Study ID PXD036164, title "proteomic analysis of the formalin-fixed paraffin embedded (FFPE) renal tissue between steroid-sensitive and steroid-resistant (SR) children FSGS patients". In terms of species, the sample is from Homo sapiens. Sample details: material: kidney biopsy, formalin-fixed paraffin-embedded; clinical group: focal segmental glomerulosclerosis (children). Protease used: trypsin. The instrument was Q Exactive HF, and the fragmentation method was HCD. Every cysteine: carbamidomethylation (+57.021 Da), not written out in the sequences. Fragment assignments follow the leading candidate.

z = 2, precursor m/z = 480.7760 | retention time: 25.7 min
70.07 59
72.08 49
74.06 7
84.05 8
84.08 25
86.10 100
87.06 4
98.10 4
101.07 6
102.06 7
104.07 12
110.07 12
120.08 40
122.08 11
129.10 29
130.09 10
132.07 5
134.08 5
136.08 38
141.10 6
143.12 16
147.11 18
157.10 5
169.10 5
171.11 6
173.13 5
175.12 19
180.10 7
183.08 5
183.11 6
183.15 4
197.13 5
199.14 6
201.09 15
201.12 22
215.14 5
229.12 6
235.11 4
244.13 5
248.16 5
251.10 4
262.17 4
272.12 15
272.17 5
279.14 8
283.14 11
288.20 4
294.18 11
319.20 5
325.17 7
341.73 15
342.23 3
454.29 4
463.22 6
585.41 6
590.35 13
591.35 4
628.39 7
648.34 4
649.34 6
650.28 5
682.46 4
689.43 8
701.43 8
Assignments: 147.11 -> y1 +K | 248.16 -> y2 +T | 319.20 -> y3 +A | 590.35 -> y6 +SAI | 689.43 -> y7 +V | 201.09 -> b2 +[+27.9949]-TA | 129.10 -> y1-H2O | 130.09 -> y1-NH3 | 183.08 -> b2-H2O | 102.06 -> a1 | 244.13 -> a3 | 72.08 -> imm. V | 74.06 -> imm. T | 84.08 -> imm. K-NH3 | 86.10 -> imm. L/I
Candidates:
- [+27.9949]-TAAVSAIATK [fair, 70%]